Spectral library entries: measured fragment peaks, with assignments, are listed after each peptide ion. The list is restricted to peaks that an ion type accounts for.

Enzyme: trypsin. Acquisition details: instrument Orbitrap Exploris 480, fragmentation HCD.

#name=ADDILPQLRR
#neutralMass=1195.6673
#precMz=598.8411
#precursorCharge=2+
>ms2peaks
• 101.07 (4) imm(Q)
• 112.09 (5) imm(R-NH3)
• 159.08 (3) a2
• 175.12 (29) y1
• 187.07 (6) b2
• 199.18 (3) internal IL-CO
• 201.12 (6) internal DI-CO
• 227.17 (3) internal IL
• 229.12 (4) internal DI
• 302.10 (37) b3
• 326.70 (5) y5-NH3²⁺
• 331.22 (2) y2
• 335.21 (27) y5²⁺
• 344.14 (2) internal DDI
• 383.24 (3) y6-NH3²⁺
• 387.19 (20) a4
• 391.75 (14) y6²⁺
• 415.18 (23) b4
• 444.30 (1) y3
• 448.29 (67) y7²⁺
• 495.30 (5) internal PQLR
• 497.30 (3) y8-NH3²⁺
• 500.27 (5) a5
• 505.81 (100) y8²⁺
• 528.27 (5) b5
• 554.81 (1) y9-NH3²⁺
• 563.32 (5) y9²⁺
• 589.84 (6) precursor-H2O²⁺
• 590.33 (7) precursor-H2O²⁺ iso1
• 652.39 (42) y5-NH3
• 669.41 (33) y5
• 765.47 (11) y6-NH3
• 782.50 (8) y6
• 878.55 (2) y7-NH3
• 993.58 (2) y8-NH3
• 994.57 (2) a9
• 1022.56 (12) b9
How sure: firm, 99%

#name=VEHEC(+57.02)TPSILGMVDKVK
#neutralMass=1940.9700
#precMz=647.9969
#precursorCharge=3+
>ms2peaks
• 102.05 (5) imm(E)
• 104.05 (8) imm(M)
• 110.07 (8) imm(H)
• 129.10 (33) y1-H2O
• 130.09 (9) y1-NH3
• 147.11 (18) y1
• 201.12 (8) a2
• 366.18 (6) b3
• 374.28 (9) y3
• 388.72 (7) y7²⁺
• 445.26 (18) y8²⁺
• 461.69 (12) b8-H2O²⁺
• 470.69 (10) b8²⁺
• 489.30 (10) y4
• 495.22 (6) b4
• 518.23 (6) b9-H2O²⁺
• 571.96 (6) y15³⁺
• 572.29 (7) y15³⁺ iso1
• 588.37 (16) y5
• 655.24 (6) b5
• 719.41 (14) y6
• 738.29 (7) b6-H2O
• 756.30 (28) b6
• 776.43 (100) y7
• 857.44 (6) y15²⁺
• 889.52 (44) y8
• 922.37 (34) b8-H2O
• 940.38 (38) b8
• 1025.47 (6) a9
• 1035.45 (19) b9-H2O
• 1053.46 (25) b9
• 1089.63 (5) y10
How sure: firm, 99%

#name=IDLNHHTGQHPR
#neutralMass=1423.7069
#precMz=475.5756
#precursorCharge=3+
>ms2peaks
• 110.07 (47) imm(H)
• 175.12 (19) y1
• 201.12 (29) a2
• 229.12 (19) b2
• 272.17 (23) y2
• 348.18 (7) y6²⁺
• 363.18 (21) internal QHP
• 365.19 (6) internal LNH
• 399.54 (9) y10³⁺
• 407.71 (6) y7-H2O²⁺
• 408.20 (6) y7-NH3²⁺
• 409.23 (10) y3
• 416.71 (10) y7²⁺
• 437.88 (16) y11³⁺
• 480.22 (7) internal DLNH
• 485.24 (23) y8²⁺
• 533.75 (5) y9-NH3²⁺
• 542.26 (17) y9²⁺
• 590.30 (10) y10-NH3²⁺
• 594.31 (19) y5
• 598.80 (32) y10²⁺
• 617.28 (7) b11-NH3²⁺
• 647.31 (15) y11-H2O²⁺
• 647.81 (31) y11-NH3²⁺
• 656.32 (100) y11²⁺
• 695.35 (30) y6
• 815.40 (7) y7-NH3
• 832.42 (38) y7
How sure: firm, 99%

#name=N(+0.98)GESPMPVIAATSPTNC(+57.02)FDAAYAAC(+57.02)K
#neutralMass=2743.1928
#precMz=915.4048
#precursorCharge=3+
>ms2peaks
• 102.05 (9) imm(E)
• 120.08 (11) imm(F)
• 129.10 (8) y1-H2O
• 147.11 (17) y1
• 169.13 (14) internal PV-CO
• 171.11 (9) internal PT-CO
• 173.06 (12) b2
• 197.13 (14) internal PV
• 199.11 (9) internal PT
• 295.14 (9) internal PTN-H2O
• 302.10 (27) b3
• 307.14 (37) y2
• 310.21 (14) internal PVI
• 313.15 (14) internal PTN
• 371.12 (14) b4-H2O
• 378.18 (35) y3
• 381.25 (12) internal PVIA
• 389.13 (37) b4
• 449.22 (38) y4
• 452.29 (10) internal PVIAA
• 486.18 (10) b5
• 599.21 (13) b6-H2O
• 609.34 (9) internal PMPVIA
• 612.28 (40) y5
• 617.22 (44) b6
• 683.32 (34) y6
• 735.81 (12) y13-H2O²⁺
• 736.30 (18) y13-NH3²⁺
• 744.81 (100) y13²⁺
• 754.35 (34) y7
• 788.33 (27) y14²⁺
• 813.34 (39) b8
• 869.38 (54) y8
• 901.39 (8) y17-NH3²⁺
• 908.41 (8) b9-H2O
• 926.43 (52) b9
• 997.47 (28) b10
• 1016.45 (55) y9
• 1068.51 (24) b11
• 1151.53 (12) b12-H2O
• 1169.55 (12) b12
• 1176.48 (31) y10
• 1238.57 (15) b13-H2O
• 1256.57 (14) b13
• 1290.53 (28) y11
• 1471.59 (11) y13-NH3
• 1488.62 (66) y13
How sure: firm, 98%